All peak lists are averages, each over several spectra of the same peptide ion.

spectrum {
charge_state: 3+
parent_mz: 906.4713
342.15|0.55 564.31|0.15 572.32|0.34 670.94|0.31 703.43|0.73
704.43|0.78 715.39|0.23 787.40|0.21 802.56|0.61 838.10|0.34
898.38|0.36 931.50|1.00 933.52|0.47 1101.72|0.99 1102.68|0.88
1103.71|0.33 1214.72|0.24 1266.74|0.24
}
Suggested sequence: LDIFTQSLENGAAQQGIEVSLLNEK, 0.60
Assigned peaks: 342.15 b3, 572.32 b5-H2O, 703.43 y6, 787.40 b7-H2O, 802.56 y7, 931.50 y8, 1101.72 y10

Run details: Sample: Escherichia coli. Precursors were fragmented using HCD. Fragment masses are of low resolution, good to about 0.5 m/z.